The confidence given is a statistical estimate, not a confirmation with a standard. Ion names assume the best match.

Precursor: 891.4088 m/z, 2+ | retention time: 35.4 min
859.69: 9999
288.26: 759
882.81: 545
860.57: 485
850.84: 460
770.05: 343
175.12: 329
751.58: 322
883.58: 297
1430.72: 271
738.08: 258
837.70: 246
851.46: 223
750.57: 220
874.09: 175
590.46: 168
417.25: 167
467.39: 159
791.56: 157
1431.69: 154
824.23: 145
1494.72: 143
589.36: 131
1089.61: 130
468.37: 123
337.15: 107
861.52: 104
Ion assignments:
ion	m/z
y1	175.12
y2	288.26
a3	337.15
y3	417.25
b13	1494.72
Candidate sequences:
  NEVHTM(ox)LGQSTEEIR with a sodium ion in place of a proton (+21.982 Da); the site is not settled | 40%
Observed mass: 1780.803 Da

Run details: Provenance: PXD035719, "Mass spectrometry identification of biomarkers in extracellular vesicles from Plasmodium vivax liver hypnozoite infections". Sample conditions: material: plasma extracellular vesicles. Protein cleavage by trypsin. The instrument was Orbitrap Fusion Lumos, and the fragmentation method was HCD. Fragment masses are of low resolution, good to about 0.5 m/z.